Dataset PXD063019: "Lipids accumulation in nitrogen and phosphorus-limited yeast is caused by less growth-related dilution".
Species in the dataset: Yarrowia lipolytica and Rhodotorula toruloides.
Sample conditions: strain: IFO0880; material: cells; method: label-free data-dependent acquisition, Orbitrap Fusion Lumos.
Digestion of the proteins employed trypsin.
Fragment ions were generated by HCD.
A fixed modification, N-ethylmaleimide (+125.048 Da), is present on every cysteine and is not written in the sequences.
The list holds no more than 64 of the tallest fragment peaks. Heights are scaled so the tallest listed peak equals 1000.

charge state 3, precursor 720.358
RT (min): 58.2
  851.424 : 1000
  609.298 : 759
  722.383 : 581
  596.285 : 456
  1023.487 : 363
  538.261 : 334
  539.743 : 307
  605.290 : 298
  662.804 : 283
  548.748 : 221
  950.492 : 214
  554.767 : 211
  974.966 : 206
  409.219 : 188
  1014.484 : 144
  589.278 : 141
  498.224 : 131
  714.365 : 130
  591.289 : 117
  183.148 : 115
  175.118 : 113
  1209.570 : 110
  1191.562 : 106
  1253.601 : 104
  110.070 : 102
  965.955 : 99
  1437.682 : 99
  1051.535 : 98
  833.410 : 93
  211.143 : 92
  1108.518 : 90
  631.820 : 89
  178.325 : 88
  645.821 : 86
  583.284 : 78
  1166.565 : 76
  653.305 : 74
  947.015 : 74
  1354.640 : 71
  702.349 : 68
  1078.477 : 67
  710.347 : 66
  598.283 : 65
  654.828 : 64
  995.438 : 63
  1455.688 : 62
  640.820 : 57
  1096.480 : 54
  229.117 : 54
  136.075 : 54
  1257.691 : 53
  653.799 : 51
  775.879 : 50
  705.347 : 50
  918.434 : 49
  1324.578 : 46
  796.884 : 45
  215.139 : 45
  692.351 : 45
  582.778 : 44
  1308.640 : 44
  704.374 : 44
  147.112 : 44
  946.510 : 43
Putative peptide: IPLDQHTTSDTVELAEYAR
P(correct): 99%
Formula: C93H147N25O34; Share of listed intensity explained: 75%; Bond coverage: 16 of 18; Protein match: ubiquitinyl hydrolase 1 (FGENESH: predicted gene_1.391, A0A0K3C7S1); Observed mass: 2158.052 Da; Order not shown by the fragments: D4-Q5, Y17-A18
Peaks accounted for:
175.118 → y(1)
409.219 → y(3)
538.261 → y(4)
609.298 → y(5)
722.383 → y(6)
851.424 → y(7)
950.492 → y(8)
1051.535 → y(9)
1166.565 → y(10)
1253.601 → y(11)
1354.640 → y(12)
1455.688 → y(13)
796.884 → y(14)++
918.434 → y(16)++
974.966 → y(17)++
1023.487 → y(18)++
211.143 → b(2)
704.374 → b(6)
1108.518 → b(10)
554.767 → b(10)++
1209.570 → b(11)
605.290 → b(11)++
1308.640 → b(12)
654.828 → b(12)++
1437.682 → b(13)
775.879 → b(14)++
591.289 → y(5)-H2O
705.347 → y(6)-NH3
833.410 → y(7)-H2O
965.955 → y(17)-H2O++
1014.484 → y(18)-H2O++
1191.562 → b(11)-H2O
596.285 → b(11)-H2O++
645.821 → b(12)-H2O++
710.347 → b(13)-H2O++
183.148 → a(2)
229.117 → int LD
110.070 → H immonium
136.075 → Y immonium